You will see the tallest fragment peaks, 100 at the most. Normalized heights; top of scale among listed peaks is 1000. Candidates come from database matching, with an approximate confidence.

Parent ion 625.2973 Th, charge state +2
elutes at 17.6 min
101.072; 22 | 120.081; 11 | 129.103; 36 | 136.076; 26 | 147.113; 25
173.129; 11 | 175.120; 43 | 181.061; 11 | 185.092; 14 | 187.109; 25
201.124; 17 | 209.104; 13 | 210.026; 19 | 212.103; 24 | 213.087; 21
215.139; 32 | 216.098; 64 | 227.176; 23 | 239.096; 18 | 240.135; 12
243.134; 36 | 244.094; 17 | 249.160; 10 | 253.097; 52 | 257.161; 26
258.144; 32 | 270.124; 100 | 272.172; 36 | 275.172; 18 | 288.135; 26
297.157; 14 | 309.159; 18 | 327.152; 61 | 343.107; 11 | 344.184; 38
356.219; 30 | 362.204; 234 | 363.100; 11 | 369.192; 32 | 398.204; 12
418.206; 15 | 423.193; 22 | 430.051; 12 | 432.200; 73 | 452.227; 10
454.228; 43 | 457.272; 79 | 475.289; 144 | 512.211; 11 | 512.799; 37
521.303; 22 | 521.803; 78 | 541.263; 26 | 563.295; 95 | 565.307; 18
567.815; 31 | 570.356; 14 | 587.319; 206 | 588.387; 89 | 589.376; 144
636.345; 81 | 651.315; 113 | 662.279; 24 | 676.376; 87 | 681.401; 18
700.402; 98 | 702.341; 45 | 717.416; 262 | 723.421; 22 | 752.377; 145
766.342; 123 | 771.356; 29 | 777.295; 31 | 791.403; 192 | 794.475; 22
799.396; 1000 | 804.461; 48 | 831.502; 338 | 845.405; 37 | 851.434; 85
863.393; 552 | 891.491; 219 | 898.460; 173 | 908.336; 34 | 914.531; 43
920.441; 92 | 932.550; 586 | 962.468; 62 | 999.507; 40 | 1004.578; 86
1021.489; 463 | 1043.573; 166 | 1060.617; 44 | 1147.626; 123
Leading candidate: WTVPDSEM[+15.9949]LR (confidence 90%)
Modifications: oxidation on M8
Elemental formula: C54H84N14O18S
Theoretical neutral mass: 1248.5809 Da
Precursor error: -0.7 ppm
Bond coverage: 5 of 9
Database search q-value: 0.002
Protein match: Myosin-D (Q9XYF6)
Protein's organism: Toxoplasma gondii
Precursor neutral mass: 1248.580 Da
Interpreted peaks:
mz,ion
175.120,y1
270.124,b2-H2O
288.135,b2
369.192,b3-H2O
423.193,y7-H2O^2
432.200,y7^2
587.319,y5-CH4SO
651.315,y5
702.341,y6-CH4SO
766.342,y6
799.396,y7-CH4SO
863.393,y7
898.460,y8-CH4SO
962.468,y8
999.507,y9-CH4SO

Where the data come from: The study covers Toxoplasma gondii RH and Toxoplasma gondii PRU. Sample conditions: genotype: HA-Flag-tagged MORC, ku80 knockout; material: parasite cell extract, affinity purified eluate gel band; treatment: anti-FLAG pull-down of MORC. Enzymatic digestion was performed using trypsin.